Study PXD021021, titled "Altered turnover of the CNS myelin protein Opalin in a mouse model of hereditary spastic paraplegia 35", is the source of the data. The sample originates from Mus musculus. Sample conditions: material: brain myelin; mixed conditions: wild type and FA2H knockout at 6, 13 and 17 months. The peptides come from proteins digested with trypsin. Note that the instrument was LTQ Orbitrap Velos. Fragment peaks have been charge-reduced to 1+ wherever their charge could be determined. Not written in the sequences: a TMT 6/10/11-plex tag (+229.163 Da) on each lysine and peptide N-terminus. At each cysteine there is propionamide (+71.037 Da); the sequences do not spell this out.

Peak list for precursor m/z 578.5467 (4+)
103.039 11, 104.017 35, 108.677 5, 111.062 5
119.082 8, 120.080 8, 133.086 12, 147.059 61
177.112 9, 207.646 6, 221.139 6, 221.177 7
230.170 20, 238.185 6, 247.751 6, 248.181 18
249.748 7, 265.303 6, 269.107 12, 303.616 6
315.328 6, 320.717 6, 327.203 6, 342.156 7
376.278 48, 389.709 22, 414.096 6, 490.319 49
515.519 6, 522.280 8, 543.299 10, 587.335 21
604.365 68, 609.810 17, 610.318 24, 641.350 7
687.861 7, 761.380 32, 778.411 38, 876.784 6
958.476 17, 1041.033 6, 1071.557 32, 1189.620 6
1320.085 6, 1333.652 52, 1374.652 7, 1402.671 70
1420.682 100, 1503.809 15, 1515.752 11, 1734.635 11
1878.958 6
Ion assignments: y1 +K at 376.278, y2 +N at 490.319, y3 +N at 604.365, y4 +C at 778.411, y4++ at 389.709, b6 at 958.476, b7 +L at 1071.557, b9 +FD at 1333.652, b10 +S at 1420.682, y3-NH3 at 587.335, y4-NH3 at 761.380, b10-H2O at 1402.671, b11-H2O at 1515.752, F immonium at 120.080, intact tag at 230.170
Sequences that fit:
1. MHESLMLFDSICNNK [99%]
Monoisotopic mass: 2310.1576 Da | Mass error: +0.0 ppm | Share of listed intensity explained: 60% | Species: Mus musculus | Stretches of unproven order: M1-M6, F8-D9